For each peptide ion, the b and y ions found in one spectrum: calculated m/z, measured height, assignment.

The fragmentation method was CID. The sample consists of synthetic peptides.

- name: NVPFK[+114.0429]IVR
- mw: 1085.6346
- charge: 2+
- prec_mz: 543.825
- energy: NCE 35
 ProductMz      Abund      label
--------------------------------
   175.119          2         y1
   214.119          3         b2
   274.187          3         y2
   350.692          1       b5++
   387.271          3         y3
   388.742          2       y5++
   407.235          2       b6++
   437.269        100       y6++
   456.769          3       b7++
   458.240          2         b4
   486.803         16       y7++
   629.409          3         y4
   776.478          1         y5
   873.531         30         y6
   912.530          2         b7

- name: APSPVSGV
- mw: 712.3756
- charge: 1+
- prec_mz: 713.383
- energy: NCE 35
 ProductMz      Abund      label
--------------------------------
   256.129          2         b3
   262.140          6         y3
   353.182          9         b4
   452.250         22         b5
   458.261        100         y5
   539.282         15         b6
   545.293         30         y6
   596.304         11         b7
   642.346          7         y7

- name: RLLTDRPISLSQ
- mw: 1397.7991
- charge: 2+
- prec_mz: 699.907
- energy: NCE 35
 ProductMz      Abund      label
--------------------------------
   234.108          4         y2
   270.192          1         b2
   378.230          2       b6++
   383.277          3         b3
   426.756          1       b7++
   434.225          1         y4
   458.248          1       y8++
   483.298          5       b8++
   484.324          5         b4
   526.814          6       b9++
   547.309          1         y5
   565.314          1      y10++
   583.356         14      b10++
   599.351        100         b5
   621.856          2      y11++
   626.872         41      b11++
   644.361         12         y6
   755.452         13         b6
   800.462         84         y7
   852.505          1         b7
   915.489          6         y8
  1016.537          5         y9
  1129.621          7        y10
  1242.705         10        y11
  1252.737          6        b11

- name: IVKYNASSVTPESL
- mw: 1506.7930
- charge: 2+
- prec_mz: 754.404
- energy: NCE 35
 ProductMz      Abund      label
--------------------------------
   341.255          2         b3
   348.177          1         y3
   445.229         64         y4
   504.318          2         b4
   532.293          1      b10++
   546.277         56         y5
   618.361          8         b5
   645.345         11         y6
   648.328          6      y12++
   688.856          7      b13++
   689.398         21         b6
   697.862         10      y13++
   732.377         13         y7
   776.430         11         b7
   819.409         13         y8
   863.462          6         b8
   890.447          7         y9
   962.531         63         b9
  1004.490          4        y10
  1063.578        100        b10
  1167.553         12        y11
  1289.674          5        b12
  1295.648         10        y12

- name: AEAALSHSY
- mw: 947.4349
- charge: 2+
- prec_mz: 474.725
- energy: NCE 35
 ProductMz      Abund      label
--------------------------------
   182.081          5         y1
   201.087         49         b2
   269.113          9         y2
   272.124         25         b3
   343.161         21         b4
   374.685          7       y7++
   384.188          2       b8++
   406.172         12         y3
   439.206          2       y8++
   456.245         36         b5
   493.204         54         y4
   543.277          6         b6
   606.288         45         y5
   677.325         36         y6
   680.336         11         b7
   748.362        100         y7
   767.368          8         b8

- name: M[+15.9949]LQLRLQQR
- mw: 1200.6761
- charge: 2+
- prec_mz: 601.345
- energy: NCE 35
 ProductMz      Abund      label
--------------------------------
   175.119          8         y1
   261.127         25         b2
   303.178         11         y2
   389.185         28         b3
   407.256          8       y6++
   431.236         19         y3
   450.260          3       b7++
   471.286         69       y7++
   502.269          6         b4
   514.289          8       b8++
   527.828         22       y8++
   544.320        100         y4
   658.370         14         b5
   700.421          3         y5
   771.455         11         b6
   813.505         17         y6
   899.513         19         b7
   941.564         25         y7
  1027.572         28         b8
  1054.648          6         y8

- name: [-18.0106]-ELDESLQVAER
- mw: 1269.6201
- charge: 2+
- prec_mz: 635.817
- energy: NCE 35
 ProductMz      Abund      label
--------------------------------
   225.123          1         b2
   304.162         32         y2
   340.150         11         b3
   358.208          2       y6++
   375.199        100         y3
   466.246          5       y8++
   469.193         19         b4
   474.267         74         y4
   523.759         10       y9++
   556.225         20         b5
   602.326         77         y5
   669.309         27         b6
   715.410         26         y6
   797.368         25         b7
   802.442         37         y7
   896.436         97         b8
   931.484          2         y8
   967.473         35         b9
  1096.516         13        b10

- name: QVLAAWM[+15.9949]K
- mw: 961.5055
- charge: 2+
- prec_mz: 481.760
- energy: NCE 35
 ProductMz      Abund      label
--------------------------------
   228.134         13         b2
   294.148          7         y2
   368.197         20       y6++
   551.265        100         y4
   622.302         47         y5
   735.386         33         y6

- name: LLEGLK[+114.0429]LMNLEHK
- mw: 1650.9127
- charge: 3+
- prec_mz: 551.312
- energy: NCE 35
 ProductMz      Abund      label
--------------------------------
   227.175         13         b2
   284.172          2         y2
   356.218          3         b3
   386.195          1       y6++
   413.239          3         b4
   442.737          2       y7++
   526.298          3         y4
   563.818          5       b9++
   620.360          4      b10++
   640.341          7         y5
   648.858         36      y10++
   713.380        100      y11++
   753.411          3      b12++
   768.461          2         b6
   769.922         19      y12++
   884.466          2         y7